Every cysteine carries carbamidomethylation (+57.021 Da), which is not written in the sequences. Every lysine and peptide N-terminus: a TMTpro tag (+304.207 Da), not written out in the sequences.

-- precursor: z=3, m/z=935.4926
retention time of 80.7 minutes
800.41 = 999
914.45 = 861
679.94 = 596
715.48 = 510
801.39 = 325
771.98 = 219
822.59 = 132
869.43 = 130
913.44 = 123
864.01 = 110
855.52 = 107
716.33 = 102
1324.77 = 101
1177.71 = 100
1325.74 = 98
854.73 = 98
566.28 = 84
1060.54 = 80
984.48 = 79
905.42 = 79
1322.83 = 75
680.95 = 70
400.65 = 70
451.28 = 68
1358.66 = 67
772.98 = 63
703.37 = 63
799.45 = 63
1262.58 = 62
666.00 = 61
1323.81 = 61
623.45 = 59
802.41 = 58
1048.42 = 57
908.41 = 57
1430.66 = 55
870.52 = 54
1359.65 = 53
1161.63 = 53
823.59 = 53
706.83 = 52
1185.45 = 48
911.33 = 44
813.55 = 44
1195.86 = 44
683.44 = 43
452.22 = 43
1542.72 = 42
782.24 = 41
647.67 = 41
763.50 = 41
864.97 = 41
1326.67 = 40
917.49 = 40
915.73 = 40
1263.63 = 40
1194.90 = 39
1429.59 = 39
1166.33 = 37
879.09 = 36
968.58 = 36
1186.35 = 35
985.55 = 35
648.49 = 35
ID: FGCTVDM[+15.9949]NIALTTFIPHDK
Estimated probability: 0.99
Also possible: none
Modified residues: oxidation on M7; Theoretical neutral mass: 2803.4534 Da; Precursor error: +0.9 ppm; Bonds covered: 12 of 18; Organism: Homo sapiens; Measured neutral mass: 2803.456 Da; Residues the ladder does not order: F1-V5, M7-I9
Peak labels: 400.65 -> y4(2+), 451.28 -> y1, 566.28 -> y2, 679.94 -> b9(2+), 703.37 -> y3, 715.48 -> b10(2+), 771.98 -> b11(2+), 800.41 -> y4, 801.39 -> y4 isotope, 822.59 -> b12(2+), 864.01 -> b13-18(2+), 869.43 -> b5, 870.52 -> b5 isotope, 913.44 -> y5, 968.58 -> y14(2+), 984.48 -> b6, 985.55 -> b6 isotope, 1060.54 -> y6, 1161.63 -> y7, 1177.71 -> b18(2+), 1262.58 -> y8, 1263.63 -> y8 isotope, 1358.66 -> b9, 1359.65 -> b9 isotope, 1429.59 -> b10, 1542.72 -> b11

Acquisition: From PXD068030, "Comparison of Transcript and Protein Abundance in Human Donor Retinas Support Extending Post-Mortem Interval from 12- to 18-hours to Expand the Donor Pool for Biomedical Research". The biological source of the sample is Homo sapiens. Sample details: material: retina (macular punch inferior to fovea); mixed in multiplex: post-mortem interval 12 h and 18 h, 7 donors; fraction: high pH fraction 31% acetonitrile. enzyme=trypsin. MS instrument: Orbitrap Eclipse | fragmentation: CID. The fragment scans are low resolution (about ±0.5 m/z).